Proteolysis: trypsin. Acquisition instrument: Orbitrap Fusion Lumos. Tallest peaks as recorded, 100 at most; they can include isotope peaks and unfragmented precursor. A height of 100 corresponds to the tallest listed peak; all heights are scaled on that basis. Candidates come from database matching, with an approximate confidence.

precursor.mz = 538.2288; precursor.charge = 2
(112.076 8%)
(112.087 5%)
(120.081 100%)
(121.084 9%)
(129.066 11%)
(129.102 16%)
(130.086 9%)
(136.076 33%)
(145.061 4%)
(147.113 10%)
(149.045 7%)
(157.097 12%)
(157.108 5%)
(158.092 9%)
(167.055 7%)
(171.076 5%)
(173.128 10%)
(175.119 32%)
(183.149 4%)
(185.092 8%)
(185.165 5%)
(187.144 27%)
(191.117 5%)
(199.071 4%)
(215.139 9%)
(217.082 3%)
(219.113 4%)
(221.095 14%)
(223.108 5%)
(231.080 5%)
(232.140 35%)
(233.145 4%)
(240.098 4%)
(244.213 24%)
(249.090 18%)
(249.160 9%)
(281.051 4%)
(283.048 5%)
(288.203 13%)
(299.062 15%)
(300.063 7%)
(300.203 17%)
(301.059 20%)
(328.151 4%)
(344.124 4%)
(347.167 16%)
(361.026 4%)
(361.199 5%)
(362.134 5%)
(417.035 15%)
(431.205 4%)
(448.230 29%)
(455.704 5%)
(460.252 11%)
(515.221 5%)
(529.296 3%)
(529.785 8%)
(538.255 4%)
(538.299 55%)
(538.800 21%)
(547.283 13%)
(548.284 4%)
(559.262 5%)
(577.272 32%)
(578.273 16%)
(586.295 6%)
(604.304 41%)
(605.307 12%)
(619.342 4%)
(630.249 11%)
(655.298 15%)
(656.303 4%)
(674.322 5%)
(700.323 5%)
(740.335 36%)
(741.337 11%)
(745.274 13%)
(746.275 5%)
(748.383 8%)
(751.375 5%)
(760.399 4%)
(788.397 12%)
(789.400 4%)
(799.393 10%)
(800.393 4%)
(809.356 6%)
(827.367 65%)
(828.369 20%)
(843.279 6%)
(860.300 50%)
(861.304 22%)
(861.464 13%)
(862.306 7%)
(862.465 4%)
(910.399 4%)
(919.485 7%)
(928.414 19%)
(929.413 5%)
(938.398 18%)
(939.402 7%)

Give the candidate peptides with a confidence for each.
M[Oxidation]TSYESWR
How sure: 0.99
Other candidates: nothing close

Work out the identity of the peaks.
112.087	imm R-NH3
136.076	imm Y
157.108	y1-H2O
158.092	y1-NH3
175.119	y1
185.092	b2-CH4SO
221.095	a2
231.080	b2-H2O
249.090	b2
361.199	y2
431.205	y3-NH3
448.230	y3
455.704	y7-H2O(2+)
559.262	y4-H2O
577.272	y4
578.273	y4+i
740.335	y5
741.337	y5+i
809.356	y6-H2O
827.367	y6
828.369	y6+i
910.399	y7-H2O
928.414	y7
929.413	y7+i
Further peaks fit a co-eluting peptide: NRDEDDDFGSIDGR (3+, m/z 537.56): y2 232.140, y3 347.167, y4 460.252, b4 515.221, y5 547.283, y6 604.304, b5 630.249, b6 745.274, y7 751.375, b7 860.300